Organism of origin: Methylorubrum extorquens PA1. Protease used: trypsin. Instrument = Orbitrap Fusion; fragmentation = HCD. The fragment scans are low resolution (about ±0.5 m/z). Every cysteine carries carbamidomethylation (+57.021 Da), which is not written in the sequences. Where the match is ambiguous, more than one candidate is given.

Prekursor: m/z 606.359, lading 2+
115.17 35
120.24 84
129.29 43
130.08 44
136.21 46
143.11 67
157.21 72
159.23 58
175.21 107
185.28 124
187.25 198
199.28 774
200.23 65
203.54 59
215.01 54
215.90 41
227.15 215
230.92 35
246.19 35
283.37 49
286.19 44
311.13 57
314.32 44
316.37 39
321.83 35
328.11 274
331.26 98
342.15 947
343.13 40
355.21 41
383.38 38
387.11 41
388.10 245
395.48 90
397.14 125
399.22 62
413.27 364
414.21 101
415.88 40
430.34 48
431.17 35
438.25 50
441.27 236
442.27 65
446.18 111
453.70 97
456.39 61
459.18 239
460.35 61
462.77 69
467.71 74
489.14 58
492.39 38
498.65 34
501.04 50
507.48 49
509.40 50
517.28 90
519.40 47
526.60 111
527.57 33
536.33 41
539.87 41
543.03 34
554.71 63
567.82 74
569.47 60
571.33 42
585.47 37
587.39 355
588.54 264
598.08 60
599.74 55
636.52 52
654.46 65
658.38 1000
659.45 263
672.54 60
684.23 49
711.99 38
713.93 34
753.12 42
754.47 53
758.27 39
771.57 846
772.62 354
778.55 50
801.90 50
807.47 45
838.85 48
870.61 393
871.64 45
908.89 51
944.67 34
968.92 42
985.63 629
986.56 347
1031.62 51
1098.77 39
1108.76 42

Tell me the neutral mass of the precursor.
Mass (neutral) 1210.703 Da, computed as (m/z − 1.00728) × 2.

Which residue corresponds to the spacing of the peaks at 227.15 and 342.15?
Difference 115.00, in line with aspartate (D) (residue mass 115.03).

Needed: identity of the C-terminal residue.
Arginine, symbol R.

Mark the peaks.
175.21 = y1 | 199.28 = a2 | 227.15 = b2 | 331.26 = y3 | 342.15 = b3 | 388.10 = y4 | 413.27 = a4 | 441.27 = b4 | 459.18 = y5 | 460.35 = y5 isotope | 536.33 = b5-H2O | 587.39 = y6 | 658.38 = y7 | 659.45 = y7 isotope | 754.47 = y8-NH3 | 771.57 = y8 | 772.62 = y8 isotope | 807.47 = b8-NH3 | 870.61 = y9 | 871.64 = y9 isotope | 985.63 = y10 | 986.56 = y10 isotope | 1098.77 = y11

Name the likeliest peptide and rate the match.
- LLDVIAQAGGVR (prob. 99%)

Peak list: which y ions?
y1, y3, y4, y5, y6, y7, y8, y9, y10 and y11.

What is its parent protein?
Polysaccharide export protein (KEC54_14345, A0AAX3W8Q2), residues 200 to 211; it is shared, with other genes numbering 5.

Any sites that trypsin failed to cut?
No missed sites.

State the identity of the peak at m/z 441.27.
For m/z 441.27, the assignment is b4: the first 4 residues (LLDV), charge 1+.